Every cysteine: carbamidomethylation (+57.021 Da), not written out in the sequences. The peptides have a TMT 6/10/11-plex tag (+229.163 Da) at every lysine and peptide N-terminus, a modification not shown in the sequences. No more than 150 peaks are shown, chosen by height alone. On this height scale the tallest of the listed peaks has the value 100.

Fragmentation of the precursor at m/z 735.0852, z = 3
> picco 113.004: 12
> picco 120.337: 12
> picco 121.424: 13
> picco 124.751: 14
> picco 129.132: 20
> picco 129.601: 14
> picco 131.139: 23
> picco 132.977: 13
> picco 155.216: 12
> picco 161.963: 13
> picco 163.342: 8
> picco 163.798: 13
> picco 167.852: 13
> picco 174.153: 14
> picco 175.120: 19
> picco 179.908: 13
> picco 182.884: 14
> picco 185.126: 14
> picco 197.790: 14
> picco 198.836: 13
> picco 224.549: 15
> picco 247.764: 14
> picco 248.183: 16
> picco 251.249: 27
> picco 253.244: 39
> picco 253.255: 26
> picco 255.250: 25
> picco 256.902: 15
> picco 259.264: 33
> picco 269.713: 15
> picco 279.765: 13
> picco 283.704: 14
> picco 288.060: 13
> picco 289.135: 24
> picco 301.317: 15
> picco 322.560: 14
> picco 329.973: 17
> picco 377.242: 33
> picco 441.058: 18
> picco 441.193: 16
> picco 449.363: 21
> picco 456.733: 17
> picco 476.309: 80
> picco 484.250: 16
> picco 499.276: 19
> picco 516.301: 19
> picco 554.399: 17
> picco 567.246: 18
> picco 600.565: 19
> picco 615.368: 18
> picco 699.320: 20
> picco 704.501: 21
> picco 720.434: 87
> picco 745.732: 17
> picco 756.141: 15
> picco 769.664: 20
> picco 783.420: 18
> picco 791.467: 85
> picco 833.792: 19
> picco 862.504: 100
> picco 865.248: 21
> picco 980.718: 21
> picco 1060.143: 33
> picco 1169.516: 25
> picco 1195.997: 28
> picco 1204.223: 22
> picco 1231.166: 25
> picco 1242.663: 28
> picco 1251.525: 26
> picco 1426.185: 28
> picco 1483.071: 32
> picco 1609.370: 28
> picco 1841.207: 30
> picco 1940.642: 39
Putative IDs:
#1 FVPFAAVAASNAVNVPLMR - confident, 99%
Modifications: only the fixed ones; Molecular formula: C99[13C]4H164N25[15N]O25S; Intensity explained: 32%; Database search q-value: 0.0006; Observed mass: 2202.234 Da; Residues the ladder does not order: P3-F4, A8-N14, P16-M18
Peak labels:
- 862.504: b6
- 720.434: b4
- 791.467: b5
- 476.309: b2
- 377.242: b1
- 1242.663: y12
- 289.135: y2-NH3
- 131.139: reporter
- 129.132: reporter
- 516.301: y4
- 175.120: y1
- 499.276: y4-NH3
- 615.368: y5

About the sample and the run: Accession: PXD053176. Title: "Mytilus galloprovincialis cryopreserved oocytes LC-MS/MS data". Material from Mytilus galloprovincialis was analysed. Enzymatic digestion was performed using trypsin. Which instrument? LTQ Orbitrap Elite.